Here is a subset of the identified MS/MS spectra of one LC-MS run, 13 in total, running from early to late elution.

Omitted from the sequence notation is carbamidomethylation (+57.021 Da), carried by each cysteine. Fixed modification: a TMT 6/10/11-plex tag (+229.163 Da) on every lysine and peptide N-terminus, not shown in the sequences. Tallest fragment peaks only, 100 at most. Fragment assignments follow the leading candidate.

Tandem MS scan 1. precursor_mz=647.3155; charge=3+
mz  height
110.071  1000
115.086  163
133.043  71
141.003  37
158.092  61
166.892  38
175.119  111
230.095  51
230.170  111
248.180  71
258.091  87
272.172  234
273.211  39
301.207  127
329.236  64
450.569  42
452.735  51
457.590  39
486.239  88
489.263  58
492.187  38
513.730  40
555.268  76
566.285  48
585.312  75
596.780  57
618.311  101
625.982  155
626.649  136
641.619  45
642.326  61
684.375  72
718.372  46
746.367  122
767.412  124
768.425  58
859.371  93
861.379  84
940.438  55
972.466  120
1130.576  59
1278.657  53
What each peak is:
ion	m/z
y1 +R	175.119
y4 +HSS	486.239
y5 +V	585.312
y6 +V	684.375
b1 +V	329.236
b2 +C	489.263
b3 +E	618.311
b4 +Q	746.367
b6 +PE	972.466
b7²⁺ +H	555.268
y1-NH3	158.092
y7-CH4SO	767.412
a4	718.372
p-CH4SO³⁺	625.982
immonium H	110.071
immonium C(cam)	133.043
whole tag	230.170
Candidate peptides: {"VCEQPEHM[Oxidation]VVHSSR": "99%"}
Backbone bonds with an ion: 10 of 13
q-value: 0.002
Residues the ladder does not order: P5-E6, H11-S13

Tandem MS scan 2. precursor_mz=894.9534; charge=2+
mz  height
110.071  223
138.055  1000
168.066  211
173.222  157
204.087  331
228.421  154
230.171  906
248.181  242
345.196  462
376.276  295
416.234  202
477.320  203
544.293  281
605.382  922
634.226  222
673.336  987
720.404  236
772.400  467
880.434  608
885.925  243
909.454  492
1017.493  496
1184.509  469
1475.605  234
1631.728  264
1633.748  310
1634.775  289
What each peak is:
ion	m/z
y1 +K	376.276
y2 +T	477.320
y4 +GA	605.382
y5 +D	720.404
y6 +C	880.434
y7 +H	1017.493
b1 +D	345.196
b2 +A	416.234
b3 +Q	544.293
b4 +E	673.336
b5 +V	772.400
b6 +H	909.454
b8 +CD	1184.509
p-H2O²⁺	885.925
immonium H	110.071
whole tag	230.171
Candidate peptides: {"DAQEVHCDGATK": "99%"}
Backbone bonds with an ion: 10 of 11
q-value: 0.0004
Residues the ladder does not order: G9-A10

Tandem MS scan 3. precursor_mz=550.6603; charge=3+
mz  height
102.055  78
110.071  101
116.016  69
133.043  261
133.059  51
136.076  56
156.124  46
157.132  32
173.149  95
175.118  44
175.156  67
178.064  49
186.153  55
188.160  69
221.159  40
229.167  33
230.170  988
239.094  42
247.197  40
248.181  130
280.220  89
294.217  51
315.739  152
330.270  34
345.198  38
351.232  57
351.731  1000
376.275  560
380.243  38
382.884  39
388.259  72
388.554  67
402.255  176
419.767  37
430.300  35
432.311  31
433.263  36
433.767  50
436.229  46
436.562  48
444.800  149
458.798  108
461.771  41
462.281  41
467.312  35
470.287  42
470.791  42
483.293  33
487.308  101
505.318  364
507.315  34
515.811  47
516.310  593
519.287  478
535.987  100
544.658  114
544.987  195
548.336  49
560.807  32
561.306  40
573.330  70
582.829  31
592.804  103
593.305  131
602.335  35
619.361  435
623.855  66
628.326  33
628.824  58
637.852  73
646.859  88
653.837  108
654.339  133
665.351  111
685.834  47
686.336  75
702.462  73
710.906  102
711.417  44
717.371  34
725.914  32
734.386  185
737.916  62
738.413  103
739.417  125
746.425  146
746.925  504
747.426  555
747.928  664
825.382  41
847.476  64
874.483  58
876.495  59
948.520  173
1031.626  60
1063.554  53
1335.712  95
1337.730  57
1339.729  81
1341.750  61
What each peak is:
ion	m/z
y1 +K	376.275
y2 +E	505.318
y3 +N	619.361
y4 +D	734.386
y5 +L	847.476
y6 +T	948.520
y7 +D	1063.554
b1²⁺ +K	294.217
b2 +D	702.462
b2²⁺	351.731
b3²⁺ +T	402.255
b4²⁺ +L	458.798
b5 +D	1031.626
b5²⁺	516.310
b6²⁺ +N	573.330
b7²⁺ +E	637.852
y2-H2O	487.308
y3-NH3	602.335
p-H2O³⁺	544.658
p-NH3³⁺	544.987
immonium E	102.055
whole tag	230.170
Candidate peptides: {"KDTLDNEK": "99%"}
Backbone bonds with an ion: 7 of 7
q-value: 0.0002
Residues the ladder does not order: none

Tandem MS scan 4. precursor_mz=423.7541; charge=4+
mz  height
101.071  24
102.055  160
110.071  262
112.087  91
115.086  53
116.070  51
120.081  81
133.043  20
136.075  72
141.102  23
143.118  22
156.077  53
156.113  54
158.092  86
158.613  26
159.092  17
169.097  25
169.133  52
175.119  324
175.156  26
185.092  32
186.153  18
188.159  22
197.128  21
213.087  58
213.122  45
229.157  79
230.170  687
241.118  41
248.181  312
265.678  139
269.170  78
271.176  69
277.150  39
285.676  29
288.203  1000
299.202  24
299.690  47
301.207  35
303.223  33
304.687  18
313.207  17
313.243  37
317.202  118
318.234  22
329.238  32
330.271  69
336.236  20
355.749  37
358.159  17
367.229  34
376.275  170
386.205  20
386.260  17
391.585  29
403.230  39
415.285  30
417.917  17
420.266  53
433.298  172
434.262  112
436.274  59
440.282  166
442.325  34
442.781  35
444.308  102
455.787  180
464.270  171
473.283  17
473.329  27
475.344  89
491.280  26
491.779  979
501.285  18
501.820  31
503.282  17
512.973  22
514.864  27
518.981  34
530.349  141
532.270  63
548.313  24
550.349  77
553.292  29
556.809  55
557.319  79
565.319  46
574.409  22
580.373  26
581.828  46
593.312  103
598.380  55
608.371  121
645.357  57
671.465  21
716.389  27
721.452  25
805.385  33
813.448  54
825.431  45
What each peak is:
ion	m/z
y1 +K	376.275
y2 +G	433.298
y3 +P	530.349
y3²⁺	265.678
y4²⁺ +K	444.308
y5²⁺ +D	501.820
y6²⁺ +P	550.349
y6³⁺	367.229
b1 +S	317.202
b2 +F	464.270
b3 +E	593.312
b5 +PD	805.385
b6²⁺ +K	581.828
y2-H2O	415.285
a2	436.274
a3	565.319
immonium E	102.055
immonium F	120.081
whole tag	230.170
Candidate peptides: {"SFEPDKPGK": "99%"}
Backbone bonds with an ion: 8 of 8
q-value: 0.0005
Residues the ladder does not order: none
Apparently also in the isolation window: ARPALEDLR/3 at m/z 423.92, with y1 175.119, y2 288.203, y3 403.230, y4 532.270, y5 645.357, y6 716.389, y7 813.448

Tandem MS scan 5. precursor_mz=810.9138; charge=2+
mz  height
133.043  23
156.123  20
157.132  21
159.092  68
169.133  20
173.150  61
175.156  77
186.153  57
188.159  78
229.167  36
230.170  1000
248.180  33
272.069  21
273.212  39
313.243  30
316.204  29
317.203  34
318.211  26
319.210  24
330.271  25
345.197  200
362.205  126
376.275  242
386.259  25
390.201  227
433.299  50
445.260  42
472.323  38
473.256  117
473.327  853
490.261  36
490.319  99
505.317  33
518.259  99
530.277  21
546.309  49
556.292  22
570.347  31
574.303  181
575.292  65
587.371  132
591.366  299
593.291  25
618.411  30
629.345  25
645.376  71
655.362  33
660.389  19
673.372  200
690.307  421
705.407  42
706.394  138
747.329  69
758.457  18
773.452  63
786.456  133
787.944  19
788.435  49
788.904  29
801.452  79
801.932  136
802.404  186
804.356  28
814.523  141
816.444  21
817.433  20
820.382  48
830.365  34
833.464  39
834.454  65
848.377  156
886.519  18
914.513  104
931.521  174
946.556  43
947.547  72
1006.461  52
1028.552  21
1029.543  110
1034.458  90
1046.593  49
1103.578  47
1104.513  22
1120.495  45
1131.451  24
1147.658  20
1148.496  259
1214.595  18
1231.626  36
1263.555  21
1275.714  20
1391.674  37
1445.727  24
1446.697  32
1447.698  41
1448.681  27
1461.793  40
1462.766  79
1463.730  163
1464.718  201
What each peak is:
ion	m/z
y1 +K	376.275
y2 +P	473.327
y3 +N	587.371
y4 +W	773.452
y6 +GT	931.521
y8 +GD	1103.578
y9 +Q	1231.626
b1 +C	390.201
b2 +Q	518.259
b4 +GD	690.307
b5 +G	747.329
b6 +T	848.377
b7 +W	1034.458
b8 +N	1148.496
y3-NH3	570.347
y9-NH3	1214.595
b6-H2O	830.365
a1	362.205
a2	490.261
a6	820.382
a7	1006.461
p-NH3²⁺	802.404
immonium C(cam)	133.043
immonium W	159.092
whole tag	230.170
Candidate peptides: {"CQGDGTWNPK": "99%"}
Backbone bonds with an ion: 8 of 9
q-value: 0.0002
Residues the ladder does not order: G3-D4

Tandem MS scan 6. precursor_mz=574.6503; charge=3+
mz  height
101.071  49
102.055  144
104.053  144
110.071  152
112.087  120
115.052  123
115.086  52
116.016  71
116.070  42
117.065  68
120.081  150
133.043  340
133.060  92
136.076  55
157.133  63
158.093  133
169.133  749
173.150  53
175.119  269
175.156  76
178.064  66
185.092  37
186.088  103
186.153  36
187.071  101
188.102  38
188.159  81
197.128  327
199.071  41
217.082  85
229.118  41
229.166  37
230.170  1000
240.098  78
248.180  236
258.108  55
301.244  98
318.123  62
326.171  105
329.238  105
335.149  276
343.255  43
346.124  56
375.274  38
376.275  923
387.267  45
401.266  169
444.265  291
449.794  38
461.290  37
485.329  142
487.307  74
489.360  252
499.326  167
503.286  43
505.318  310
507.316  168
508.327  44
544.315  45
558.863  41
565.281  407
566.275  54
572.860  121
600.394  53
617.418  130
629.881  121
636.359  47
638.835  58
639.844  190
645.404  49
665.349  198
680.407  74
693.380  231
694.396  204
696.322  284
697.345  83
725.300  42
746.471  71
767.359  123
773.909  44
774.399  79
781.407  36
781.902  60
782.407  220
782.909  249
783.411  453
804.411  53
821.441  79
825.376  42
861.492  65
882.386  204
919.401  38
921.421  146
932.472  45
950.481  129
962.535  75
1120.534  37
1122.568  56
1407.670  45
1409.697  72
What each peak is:
ion	m/z
y1 +R	175.119
y2 +C	335.149
y5 +FNE	725.300
y7 +PV	921.421
y8²⁺ +K	639.844
b1 +V	329.238
b2 +D	444.265
b3²⁺ +K	401.266
b4²⁺ +P	449.794
b5²⁺ +V	499.326
b6²⁺ +F	572.860
b7²⁺ +N	629.881
b8²⁺ +E	694.396
y1-NH3	158.093
y2-NH3	318.123
a1	301.244
immonium E	102.055
immonium R-NH3	112.087
immonium F	120.081
immonium C(cam)	133.043
whole tag	230.170
Candidate peptides: {"VDKPVFNECR": "99%"}
Backbone bonds with an ion: 9 of 9
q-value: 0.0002
Residues the ladder does not order: none

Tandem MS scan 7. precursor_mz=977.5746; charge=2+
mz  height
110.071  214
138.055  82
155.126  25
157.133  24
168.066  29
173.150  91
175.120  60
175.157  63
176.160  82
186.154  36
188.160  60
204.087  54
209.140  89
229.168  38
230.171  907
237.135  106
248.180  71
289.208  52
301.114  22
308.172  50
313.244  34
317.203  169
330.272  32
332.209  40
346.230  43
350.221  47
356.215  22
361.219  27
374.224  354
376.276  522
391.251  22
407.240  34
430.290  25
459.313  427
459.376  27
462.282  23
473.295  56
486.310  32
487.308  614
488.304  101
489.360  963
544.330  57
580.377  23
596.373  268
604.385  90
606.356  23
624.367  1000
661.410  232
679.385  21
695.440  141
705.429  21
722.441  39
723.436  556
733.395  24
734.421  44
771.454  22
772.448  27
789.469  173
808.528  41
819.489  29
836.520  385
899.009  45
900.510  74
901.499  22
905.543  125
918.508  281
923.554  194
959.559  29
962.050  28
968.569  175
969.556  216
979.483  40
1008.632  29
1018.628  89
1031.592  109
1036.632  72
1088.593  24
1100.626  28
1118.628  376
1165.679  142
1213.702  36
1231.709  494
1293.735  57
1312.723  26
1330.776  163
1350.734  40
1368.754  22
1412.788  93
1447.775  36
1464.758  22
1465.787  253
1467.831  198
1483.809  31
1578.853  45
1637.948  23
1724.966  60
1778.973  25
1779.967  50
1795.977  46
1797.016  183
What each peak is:
ion	m/z
y1 +K	376.276
y2 +L	489.360
y3 +D	604.385
y4 +G	661.410
y5 +Q	789.469
y6 +E	918.508
y7 +I	1031.592
y8 +S	1118.628
y9 +L	1231.709
y10 +V	1330.776
y11 +H	1467.831
y11²⁺	734.421
y13 +GI	1637.948
b1 +S	317.203
b2 +G	374.224
b3 +I	487.308
b4 +H	624.367
b5 +V	723.436
b6 +L	836.520
b7 +S	923.554
b7²⁺	462.282
b8 +I	1036.632
b9 +E	1165.679
b10 +Q	1293.735
b12 +GD	1465.787
b12²⁺	733.395
b13 +L	1578.853
y5-H2O	771.454
y5-NH3	772.448
y6-H2O	900.510
y8-H2O	1100.626
y9-H2O	1213.702
b2-H2O	356.215
b4-H2O	606.356
b5-H2O	705.429
b7-H2O	905.543
b8-H2O	1018.628
b12-H2O	1447.775
a1	289.208
a2	346.230
a3	459.313
a4	596.373
a5	695.440
a6	808.528
p-H2O²⁺	968.569
internal HV-CO	209.140
internal HV	237.135
internal QGD	301.114
internal GIH	308.172
internal IHV	350.221
internal GIHV	407.240
immonium H	110.071
whole tag	230.171
Candidate peptides: {"SGIHVLSIEQGDLK": "99%"}
Backbone bonds with an ion: 13 of 13
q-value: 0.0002
Residues the ladder does not order: none

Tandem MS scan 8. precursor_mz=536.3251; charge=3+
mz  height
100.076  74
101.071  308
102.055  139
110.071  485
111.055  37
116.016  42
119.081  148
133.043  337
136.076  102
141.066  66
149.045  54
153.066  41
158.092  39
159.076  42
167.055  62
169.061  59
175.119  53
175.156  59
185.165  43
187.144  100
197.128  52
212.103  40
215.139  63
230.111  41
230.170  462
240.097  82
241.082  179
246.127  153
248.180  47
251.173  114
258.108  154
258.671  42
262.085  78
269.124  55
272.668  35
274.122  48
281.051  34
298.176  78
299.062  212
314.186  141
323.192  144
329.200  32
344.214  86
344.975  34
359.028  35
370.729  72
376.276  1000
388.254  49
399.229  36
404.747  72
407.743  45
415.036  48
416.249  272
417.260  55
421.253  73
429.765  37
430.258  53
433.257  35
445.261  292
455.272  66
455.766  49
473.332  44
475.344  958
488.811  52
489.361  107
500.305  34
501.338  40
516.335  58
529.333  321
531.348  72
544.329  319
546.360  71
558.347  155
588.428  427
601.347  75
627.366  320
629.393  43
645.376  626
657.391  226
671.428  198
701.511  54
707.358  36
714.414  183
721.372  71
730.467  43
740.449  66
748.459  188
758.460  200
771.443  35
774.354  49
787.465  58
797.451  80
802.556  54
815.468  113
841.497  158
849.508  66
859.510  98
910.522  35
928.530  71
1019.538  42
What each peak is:
ion	m/z
y1 +K	376.276
y2 +V	475.344
y3 +L	588.428
y4 +C	748.459
y5 +T	849.508
b1 +N	344.214
b2 +T	445.261
b3 +V	544.329
b4 +T	645.376
b5 +L	758.460
b6 +T	859.510
b7 +C	1019.538
y5-H2O²⁺	416.249
b4-H2O	627.366
b5-H2O	740.449
b6-H2O	841.497
a3	516.335
a5	730.467
internal TL-CO	187.144
internal TL-H2O	197.128
internal TL	215.139
internal CL-CO	246.127
internal TC	262.085
internal CL	274.122
immonium C(cam)	133.043
whole tag	230.170
Candidate peptides: {"NTVTLTCLVK": "99%"}
Backbone bonds with an ion: 9 of 9
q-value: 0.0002
Residues the ladder does not order: none

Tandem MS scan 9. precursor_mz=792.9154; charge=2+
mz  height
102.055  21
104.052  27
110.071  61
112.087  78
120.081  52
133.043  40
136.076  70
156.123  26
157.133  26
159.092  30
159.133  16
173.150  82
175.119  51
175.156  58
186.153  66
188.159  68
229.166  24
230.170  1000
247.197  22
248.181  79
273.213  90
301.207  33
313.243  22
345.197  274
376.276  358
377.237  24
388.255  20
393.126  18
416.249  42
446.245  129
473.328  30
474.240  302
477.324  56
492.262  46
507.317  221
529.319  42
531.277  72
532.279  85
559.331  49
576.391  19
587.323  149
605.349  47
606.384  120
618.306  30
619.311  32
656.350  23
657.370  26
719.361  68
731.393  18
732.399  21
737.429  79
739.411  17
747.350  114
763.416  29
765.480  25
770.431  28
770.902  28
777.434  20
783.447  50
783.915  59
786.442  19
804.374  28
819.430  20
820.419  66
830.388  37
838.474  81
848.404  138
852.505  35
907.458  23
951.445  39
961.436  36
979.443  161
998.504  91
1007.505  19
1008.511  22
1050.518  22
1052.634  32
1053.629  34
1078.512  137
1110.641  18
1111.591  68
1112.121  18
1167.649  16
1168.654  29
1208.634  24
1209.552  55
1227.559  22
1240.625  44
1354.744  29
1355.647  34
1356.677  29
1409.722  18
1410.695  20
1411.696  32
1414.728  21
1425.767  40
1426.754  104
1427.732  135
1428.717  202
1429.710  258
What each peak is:
ion	m/z
y1 +K	376.276
y2 +M	507.317
y3 +V	606.384
y4 +M	737.429
y5 +T	838.474
y6 +C	998.504
y7 +L	1111.591
y8 +E	1240.625
b1 +D	345.197
b2 +E	474.240
b3 +L	587.323
b4 +C	747.350
b5 +T	848.404
b6 +M	979.443
b7 +V	1078.512
b8 +M	1209.552
b5-H2O	830.388
b6-H2O	961.436
a2	446.245
a3	559.331
a4	719.361
a6	951.445
a7	1050.518
p-H2O²⁺	783.915
internal CTM	393.126
immonium E	102.055
immonium M	104.052
immonium C(cam)	133.043
whole tag	230.170
Candidate peptides: {"DELCTMVMK": "99%"}
Backbone bonds with an ion: 8 of 8
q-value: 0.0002
Residues the ladder does not order: none

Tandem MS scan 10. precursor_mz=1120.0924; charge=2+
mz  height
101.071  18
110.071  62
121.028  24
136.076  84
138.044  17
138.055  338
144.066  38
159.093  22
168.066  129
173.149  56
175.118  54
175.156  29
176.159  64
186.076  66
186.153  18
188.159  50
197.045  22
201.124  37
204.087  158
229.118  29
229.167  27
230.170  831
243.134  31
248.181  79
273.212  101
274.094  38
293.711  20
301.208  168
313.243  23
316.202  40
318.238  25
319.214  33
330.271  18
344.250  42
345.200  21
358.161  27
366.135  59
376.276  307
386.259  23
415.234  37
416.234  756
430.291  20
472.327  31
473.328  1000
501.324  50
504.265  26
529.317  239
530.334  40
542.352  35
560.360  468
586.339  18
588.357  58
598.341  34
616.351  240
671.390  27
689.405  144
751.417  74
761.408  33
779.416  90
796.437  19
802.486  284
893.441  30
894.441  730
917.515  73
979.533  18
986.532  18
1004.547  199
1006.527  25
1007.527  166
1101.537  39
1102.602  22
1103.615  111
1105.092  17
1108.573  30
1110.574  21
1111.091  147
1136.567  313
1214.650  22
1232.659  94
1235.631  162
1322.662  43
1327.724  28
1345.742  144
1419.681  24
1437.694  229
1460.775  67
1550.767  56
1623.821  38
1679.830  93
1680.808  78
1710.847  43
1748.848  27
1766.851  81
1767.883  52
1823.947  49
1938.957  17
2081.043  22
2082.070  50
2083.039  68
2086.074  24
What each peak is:
ion	m/z
y1 +K	376.276
y2 +P	473.328
y3 +S	560.360
y4 +E	689.405
y5 +L	802.486
y6 +D	917.515
y7 +S	1004.547
y8 +V	1103.615
y9 +E	1232.659
y10 +I	1345.742
y11 +D	1460.775
y12 +Y	1623.821
y14 +LS	1823.947
b1 +A	301.208
b2 +D	416.234
b3 +L	529.317
b4 +S	616.351
b5 +Y	779.416
b6 +D	894.441
b7 +I	1007.527
b8 +E	1136.567
b9 +V	1235.631
b10 +S	1322.662
b11 +D	1437.694
b12 +L	1550.767
b13 +E	1679.830
b14 +S	1766.851
y3-H2O	542.352
y4-H2O	671.390
y7-H2O	986.532
y9-H2O	1214.650
y10-H2O	1327.724
b4-H2O	598.341
b5-H2O	761.408
b11-H2O	1419.681
b14-H2O	1748.848
a1	273.212
a3	501.324
a4	588.357
a5	751.417
a7	979.533
a8	1108.573
p-H2O²⁺	1111.091
internal LS	201.124
internal DL	229.118
internal IE	243.134
internal DIE	358.161
immonium Y	136.076
whole tag	230.170
Candidate peptides: {"ADLSYDIEVSDLESPK": "99%"}
Backbone bonds with an ion: 15 of 15
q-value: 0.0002
Residues the ladder does not order: none

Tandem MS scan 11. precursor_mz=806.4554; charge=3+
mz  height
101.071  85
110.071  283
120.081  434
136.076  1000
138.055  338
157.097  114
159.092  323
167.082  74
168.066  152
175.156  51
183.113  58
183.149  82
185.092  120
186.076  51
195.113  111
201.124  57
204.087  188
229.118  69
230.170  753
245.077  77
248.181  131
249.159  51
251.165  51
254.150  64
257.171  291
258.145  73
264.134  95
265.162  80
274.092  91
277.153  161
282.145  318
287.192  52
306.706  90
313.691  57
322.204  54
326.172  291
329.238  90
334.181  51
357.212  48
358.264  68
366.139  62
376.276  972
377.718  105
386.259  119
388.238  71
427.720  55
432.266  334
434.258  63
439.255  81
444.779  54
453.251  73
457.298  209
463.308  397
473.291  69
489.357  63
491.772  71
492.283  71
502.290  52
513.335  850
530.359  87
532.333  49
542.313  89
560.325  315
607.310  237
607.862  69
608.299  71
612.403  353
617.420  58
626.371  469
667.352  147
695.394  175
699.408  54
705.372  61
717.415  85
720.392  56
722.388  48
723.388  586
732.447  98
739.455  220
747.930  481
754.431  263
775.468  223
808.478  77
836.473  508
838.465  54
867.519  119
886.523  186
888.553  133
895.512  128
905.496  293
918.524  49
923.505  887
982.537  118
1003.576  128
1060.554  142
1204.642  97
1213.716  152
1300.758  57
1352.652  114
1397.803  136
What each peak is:
ion	m/z
y1 +K	376.276
y2 +H	513.335
y2²⁺	257.171
y3 +V	612.403
y3²⁺	306.706
y4 +Y	775.468
y4²⁺	388.238
y5 +L	888.553
y5²⁺	444.779
y6 +D	1003.576
y6²⁺	502.290
y8 +PL	1213.716
y9 +S	1300.758
y10 +P	1397.803
y10²⁺	699.408
y11²⁺ +P	747.930
b1 +G	287.192
b2 +V	386.259
b3 +S	473.291
b4 +S	560.325
b5 +Y	723.388
b6 +L	836.473
b7 +S	923.505
b10 +PPS	1204.642
b4-H2O	542.313
b5-H2O	705.372
b7-H2O	905.496
a2	358.264
a4	532.333
a5	695.394
a6	808.478
a7	895.512
internal SP-CO	157.097
internal SP-H2O	167.082
internal LS-H2O	183.113
internal SP	185.092
internal PP	195.113
internal LS	201.124
internal LD	229.118
internal YL-CO	249.159
internal SPP-H2O	264.134
internal YL	277.153
internal SPP	282.145
internal PLD	326.172
internal PLDL	439.255
internal PPSPL	492.283
internal PPSPLD	607.310
immonium H	110.071
immonium Y	136.076
whole tag	230.170
Candidate peptides: {"GVSSYLSPPSPLDLYVHK": "99%"}
Backbone bonds with an ion: 16 of 17
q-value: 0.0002
Residues the ladder does not order: P11-L12
Apparently also in the isolation window: TTPPQLDEDGSYFLYSK/3 at m/z 807.09, with b2 432.266, y2 463.308, b4 626.371, y4 739.455, b5 754.431, b6 867.519, y5 886.523, b7 982.537

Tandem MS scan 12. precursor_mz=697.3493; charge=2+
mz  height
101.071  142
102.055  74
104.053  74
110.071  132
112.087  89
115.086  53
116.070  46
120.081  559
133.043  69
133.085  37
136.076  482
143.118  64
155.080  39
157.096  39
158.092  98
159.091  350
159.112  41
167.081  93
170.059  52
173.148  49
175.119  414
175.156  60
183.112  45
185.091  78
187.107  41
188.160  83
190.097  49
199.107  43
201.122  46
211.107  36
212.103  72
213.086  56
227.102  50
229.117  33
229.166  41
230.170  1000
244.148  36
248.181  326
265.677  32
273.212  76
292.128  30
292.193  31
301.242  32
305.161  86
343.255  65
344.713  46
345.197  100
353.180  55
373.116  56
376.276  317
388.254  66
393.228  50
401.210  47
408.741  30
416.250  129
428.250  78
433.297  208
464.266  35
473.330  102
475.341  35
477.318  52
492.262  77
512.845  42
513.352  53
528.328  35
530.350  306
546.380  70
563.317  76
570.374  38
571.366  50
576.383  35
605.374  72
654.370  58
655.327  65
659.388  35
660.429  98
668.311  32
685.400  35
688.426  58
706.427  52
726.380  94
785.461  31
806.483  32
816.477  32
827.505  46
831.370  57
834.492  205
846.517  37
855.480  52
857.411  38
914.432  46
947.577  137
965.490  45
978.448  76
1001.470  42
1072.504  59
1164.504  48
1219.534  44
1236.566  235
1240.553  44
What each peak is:
ion	m/z
y1 +R	175.119
y3 +AF	393.228
y6 +MGS	668.311
y7 +Y	831.370
y8 +F	978.448
b1 +W	416.250
b2 +F	563.317
b3 +Y	726.380
b4 +M	857.411
b5 +G	914.432
b6 +S	1001.470
b7 +A	1072.504
y1-NH3	158.092
y2-NH3	305.161
a1	388.254
immonium M	104.053
immonium R-NH3	112.087
immonium F	120.081
immonium Y	136.076
immonium W	159.091
whole tag	230.170
Candidate peptides: {"WFYMGSAFR": "99%"}
Backbone bonds with an ion: 8 of 8
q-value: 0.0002
Residues the ladder does not order: none

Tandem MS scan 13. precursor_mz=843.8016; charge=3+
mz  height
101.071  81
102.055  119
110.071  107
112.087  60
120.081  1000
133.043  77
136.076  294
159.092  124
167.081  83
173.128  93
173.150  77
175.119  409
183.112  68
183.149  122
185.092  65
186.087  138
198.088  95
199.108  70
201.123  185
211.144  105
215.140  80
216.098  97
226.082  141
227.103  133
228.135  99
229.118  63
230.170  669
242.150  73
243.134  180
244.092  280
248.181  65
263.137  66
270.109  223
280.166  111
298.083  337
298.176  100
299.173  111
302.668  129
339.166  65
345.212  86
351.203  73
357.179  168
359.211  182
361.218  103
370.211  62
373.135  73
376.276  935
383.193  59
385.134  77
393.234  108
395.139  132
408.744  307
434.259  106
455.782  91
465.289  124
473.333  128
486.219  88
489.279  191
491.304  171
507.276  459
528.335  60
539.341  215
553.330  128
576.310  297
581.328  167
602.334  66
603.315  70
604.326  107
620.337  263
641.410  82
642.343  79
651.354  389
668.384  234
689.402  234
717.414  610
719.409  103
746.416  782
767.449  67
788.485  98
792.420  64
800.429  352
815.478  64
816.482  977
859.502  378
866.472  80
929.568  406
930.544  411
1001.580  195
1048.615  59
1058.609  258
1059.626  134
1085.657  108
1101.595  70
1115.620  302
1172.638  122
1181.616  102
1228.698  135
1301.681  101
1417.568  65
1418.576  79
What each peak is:
ion	m/z
y1 +R	175.119
y3 +SV	361.218
y5 +GA	489.279
y6 +S	576.310
y7 +L	689.402
y8 +G	746.416
y9 +L	859.502
y10 +A	930.544
y11 +A	1001.580
y12 +N	1115.620
y13 +L	1228.698
b1 +Y	393.234
b2 +N	507.276
b3 +P	604.326
b4 +L	717.414
b5 +V	816.482
b6 +L	929.568
b7 +E	1058.609
b9 +NE	1301.681
a5	788.485
internal SGA-H2O	198.088
internal SGA	216.098
internal ALG	242.150
internal LNA	299.173
internal LEN-H2O	339.166
internal LEN	357.179
internal LNAA	370.211
internal ENE	373.135
internal LENE	486.219
immonium E	102.055
immonium R-NH3	112.087
immonium Y	136.076
whole tag	230.170
Candidate peptides: {"YNPLVLENELNAALGLSGASVR": "99%"}
Backbone bonds with an ion: 18 of 21
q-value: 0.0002
Residues the ladder does not order: N8-E9, G18-A19, S20-V21

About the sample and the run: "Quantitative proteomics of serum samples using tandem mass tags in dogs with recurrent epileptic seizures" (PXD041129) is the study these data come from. The sample derives from Canis lupus. Serum proteomes of dogs were compared across four groups: healthy controls, idiopathic epilepsy with antiepileptic medication, idiopathic epilepsy without medication, and structural epilepsy. Samples were labeled with TMT six-plex and pooled with an internal standard. Serum proteins reduced, alkylated, acetone precipitated, trypsin digested, TMT six-plex labeled, combined with internal standard pool; nanoLC C18 120 min gradient, Q Exactive Plus DDA Top8. Experimental condition: material: serum. The sample was digested using trypsin.